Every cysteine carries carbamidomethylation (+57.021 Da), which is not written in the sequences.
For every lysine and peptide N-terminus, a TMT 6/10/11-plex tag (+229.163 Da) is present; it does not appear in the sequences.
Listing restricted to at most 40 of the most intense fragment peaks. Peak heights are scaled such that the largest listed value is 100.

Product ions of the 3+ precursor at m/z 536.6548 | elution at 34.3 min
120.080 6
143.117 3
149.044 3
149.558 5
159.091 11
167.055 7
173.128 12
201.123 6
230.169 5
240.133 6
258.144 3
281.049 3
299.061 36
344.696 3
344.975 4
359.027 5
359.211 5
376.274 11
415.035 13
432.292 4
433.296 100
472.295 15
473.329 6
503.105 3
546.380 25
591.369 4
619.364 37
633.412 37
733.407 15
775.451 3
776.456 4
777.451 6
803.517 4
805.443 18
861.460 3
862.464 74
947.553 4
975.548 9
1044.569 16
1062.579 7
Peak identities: imm. F 120.08, imm. W 159.09, int. LS-28 173.13, int. LS 201.12, tag ion 230.17, int. GLS-18 240.13, int. GLS 258.14, b1 359.21, y1 376.27, y2 433.30, b2 472.30, y3 546.38, a3 591.37, b3 619.36, y4 633.41, a4 777.45, y6 803.52, b4 805.44, b5 862.46, a6 947.55, b6 975.55, b7-18 1044.57, b7 1062.58
Possible sequences:
* ELFWGLSLGK - very strong
Calculated mass: 1606.9489 Da
Precursor error: -3.9 ppm
From protein: Thymidylate kinase (CTHT_0050470, G0SD19)
Protein's organism: Chaetomium thermophilum
Measured neutral mass: 1606.943 Da

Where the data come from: Source species: Thermochaetoides thermophila. Conditions of this sample: strain: CGMCC 3.17990; material: mycelium; medium: CCM medium; time: 3 days growth; temperature: 30, 50 and 55 °C mixed in one TMT set; fraction: 7. Peptides were produced with trypsin as the protease. Data were collected with HCD fragmentation on Q Exactive Plus.